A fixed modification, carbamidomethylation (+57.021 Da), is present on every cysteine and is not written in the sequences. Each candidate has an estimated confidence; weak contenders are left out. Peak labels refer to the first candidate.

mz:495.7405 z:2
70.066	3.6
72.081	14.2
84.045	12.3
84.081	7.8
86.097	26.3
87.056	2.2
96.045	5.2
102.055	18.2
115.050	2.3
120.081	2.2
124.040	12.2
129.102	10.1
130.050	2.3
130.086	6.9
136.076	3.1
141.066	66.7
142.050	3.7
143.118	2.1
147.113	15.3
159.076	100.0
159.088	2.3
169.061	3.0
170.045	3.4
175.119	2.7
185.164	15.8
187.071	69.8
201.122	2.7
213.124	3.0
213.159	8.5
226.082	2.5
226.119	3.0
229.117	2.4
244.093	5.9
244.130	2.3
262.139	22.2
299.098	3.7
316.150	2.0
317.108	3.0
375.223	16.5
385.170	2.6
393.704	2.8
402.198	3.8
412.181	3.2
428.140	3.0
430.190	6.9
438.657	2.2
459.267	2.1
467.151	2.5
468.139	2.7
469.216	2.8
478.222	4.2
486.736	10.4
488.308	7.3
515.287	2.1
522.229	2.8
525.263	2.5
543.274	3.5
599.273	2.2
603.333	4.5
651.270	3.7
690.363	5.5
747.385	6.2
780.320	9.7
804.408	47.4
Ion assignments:
y1 +K	147.113
y2 +D	262.139
y3 +L	375.223
y4 +L	488.308
y5 +D	603.333
y6 +S	690.363
y7 +G	747.385
y8 +G	804.408
b2 +GE	187.071
b3 +G	244.093
y1-H2O	129.102
y1-NH3	130.086
y2-H2O	244.130
y8-H2O^2	393.704
b2-H2O	169.061
b3-H2O	226.082
a2	159.076
prec-H2O^2	486.736
internal GG-CO	87.056
internal GG	115.050
internal DL-CO	201.122
internal DL	229.117
internal SDL	316.150
internal GGSD	317.108
imm. E-H2O	84.045
imm. K-NH3	84.081
imm. L/I	86.097
imm. E	102.055
First choice: GEGGSDLLDK - 99%
Mods: none | Formula: C40H67N11O18 | Calculated monoisotopic mass: 989.4666 Da | Intensity explained: 65% | Backbone bonds with an ion: 8 of 9 | Organism: Mus musculus | Observed mass: 989.466 Da | Residues whose order the peaks leave open: G1-E2

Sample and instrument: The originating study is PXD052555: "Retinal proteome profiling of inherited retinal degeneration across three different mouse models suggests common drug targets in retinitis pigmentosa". This sample is of Mus musculus origin. Conditions of this sample: material: retina; genotype: Pde6b rd10 homozygous; health: retinitis pigmentosa model; time: postnatal day 38; setting: dark rearing to postnatal day 28, then cyclic light rearing for 9 days; sex: male. Proteins were digested with trypsin. Peptides were fragmented with HCD and the spectra were recorded on Q Exactive.